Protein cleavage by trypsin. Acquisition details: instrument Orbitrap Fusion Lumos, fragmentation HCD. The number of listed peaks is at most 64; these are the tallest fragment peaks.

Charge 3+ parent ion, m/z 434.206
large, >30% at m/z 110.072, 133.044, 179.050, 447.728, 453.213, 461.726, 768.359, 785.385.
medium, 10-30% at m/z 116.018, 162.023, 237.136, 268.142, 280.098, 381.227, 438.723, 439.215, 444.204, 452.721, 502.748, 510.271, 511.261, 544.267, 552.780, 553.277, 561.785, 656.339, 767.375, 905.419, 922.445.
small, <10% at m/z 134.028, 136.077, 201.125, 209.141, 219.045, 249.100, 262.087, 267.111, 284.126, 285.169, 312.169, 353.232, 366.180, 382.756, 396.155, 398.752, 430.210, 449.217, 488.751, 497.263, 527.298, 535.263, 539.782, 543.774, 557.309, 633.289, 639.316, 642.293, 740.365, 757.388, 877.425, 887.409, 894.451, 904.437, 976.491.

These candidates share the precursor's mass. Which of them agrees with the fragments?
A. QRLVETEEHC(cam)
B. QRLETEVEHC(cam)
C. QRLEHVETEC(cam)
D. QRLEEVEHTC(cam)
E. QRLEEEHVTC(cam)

The peptide is QRLEEEHVTC(cam) (E). Matched ions (b and y): 3 for A, 5 for B, 5 for C, 7 for D and 10 for E.

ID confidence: very strong, 99%
Interpreted peaks: 110.072 -> Imm-H | 133.044 -> Imm-C(cam) | 179.050 -> y1 | 201.125 -> internal-VT | 209.141 -> internal-HV-28 | 237.136 -> internal-HV | 249.100 -> internal-EH-18 | 262.087 -> y2-18 | 267.111 -> internal-EH | 268.142 -> b2-17 | 280.098 -> y2 | 285.169 -> b2 | 366.180 -> internal-EHV | 381.227 -> b3-17 | 396.155 -> internal-EEH | 452.721 -> b7-18^2 | 453.213 -> b7-17^2 | 461.726 -> b7^2 | 502.748 -> b8-17^2 | 510.271 -> b4-17 | 511.261 -> b8^2 | 527.298 -> b4 | 552.780 -> b9-18^2 | 553.277 -> b9-17^2 | 561.785 -> b9^2 | 639.316 -> b5-17 | 656.339 -> b5 | 757.388 -> a6 | 767.375 -> b6-18 | 768.359 -> b6-17 | 785.385 -> b6 | 894.451 -> a7 | 904.437 -> b7-18 | 905.419 -> b7-17 | 922.445 -> b7